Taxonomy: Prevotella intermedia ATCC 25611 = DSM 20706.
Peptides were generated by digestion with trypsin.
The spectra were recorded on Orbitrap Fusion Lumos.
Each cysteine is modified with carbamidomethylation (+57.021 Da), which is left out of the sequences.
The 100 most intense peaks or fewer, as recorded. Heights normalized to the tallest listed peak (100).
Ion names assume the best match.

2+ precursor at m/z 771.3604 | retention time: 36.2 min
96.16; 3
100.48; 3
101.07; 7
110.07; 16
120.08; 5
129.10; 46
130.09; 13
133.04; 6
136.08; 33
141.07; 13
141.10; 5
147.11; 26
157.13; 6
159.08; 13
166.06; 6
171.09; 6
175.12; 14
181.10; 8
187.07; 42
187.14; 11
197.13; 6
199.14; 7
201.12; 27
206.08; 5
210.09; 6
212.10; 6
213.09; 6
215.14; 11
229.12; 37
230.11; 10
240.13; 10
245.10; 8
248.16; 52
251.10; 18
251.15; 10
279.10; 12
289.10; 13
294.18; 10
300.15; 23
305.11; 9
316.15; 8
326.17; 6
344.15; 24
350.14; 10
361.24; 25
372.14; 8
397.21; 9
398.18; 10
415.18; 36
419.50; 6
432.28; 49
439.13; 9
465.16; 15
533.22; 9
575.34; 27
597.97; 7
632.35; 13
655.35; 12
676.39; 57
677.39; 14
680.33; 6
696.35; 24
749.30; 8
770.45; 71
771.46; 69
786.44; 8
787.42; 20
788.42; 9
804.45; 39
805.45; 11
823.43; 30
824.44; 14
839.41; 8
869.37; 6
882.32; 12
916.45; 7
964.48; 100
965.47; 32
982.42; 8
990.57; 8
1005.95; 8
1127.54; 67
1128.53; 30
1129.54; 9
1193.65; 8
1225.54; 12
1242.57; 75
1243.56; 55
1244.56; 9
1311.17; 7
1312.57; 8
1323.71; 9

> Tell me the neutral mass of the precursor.
Result 1540.706 Da; calc: (m/z − 1.00728) × 2.

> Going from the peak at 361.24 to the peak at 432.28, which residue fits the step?
It works out to 71.04, which fits alanine (A) (residue mass 71.04).

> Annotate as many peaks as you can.
Imm-Q = 101.07, y1-H2O+ = 129.10, y1-NH3+ = 130.09, Imm-C(cam) = 133.04, Imm-Y = 136.08, y1+ = 147.11, a2+ = 159.08, b2+ = 187.07, internal LT-CO = 187.14, internal LT-H2O = 197.13, internal DI-CO = 201.12, internal QT-H2O = 212.10, internal LT = 215.14, internal DI = 229.12, internal QT = 230.11, y2+ = 248.16, internal DY-CO = 251.10, internal DY = 279.10, internal CQ = 289.10, b3+ = 300.15, internal TE(+14.02)A = 316.15, internal DID = 344.15, y3+ = 361.24, b4+ = 415.18, y4+ = 432.28, internal DYC = 439.13, y5+ = 575.34, y6+ = 676.39, y6+ 13C = 677.39, y7-H2O+ = 786.44, y7-NH3+ = 787.42, y7-NH3+ 13C = 788.42, y7+ = 804.45, y7+ 13C = 805.45, y8+ = 964.48, y8+ 13C = 965.47, y9+ = 1127.54, y9+ 13C = 1128.53, y9+ 13C2 = 1129.54, y10-NH3+ = 1225.54, y10+ = 1242.57, y10+ 13C = 1243.56, y10+ 13C2 = 1244.56

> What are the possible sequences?
#1 ADIDYCQTE(+14.02)ALTK	90%

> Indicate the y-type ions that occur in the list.
y1, y2, y3, y4, y5, y6, y7, y8, y9 and y10.

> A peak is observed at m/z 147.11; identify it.
The m/z 147.11 peak is y1+, meaning the last residue (K), charge 1+.

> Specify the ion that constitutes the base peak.
The signal at m/z 964.48 is annotated y8+: the last 8 residues (CQTEALTK), charge 1+.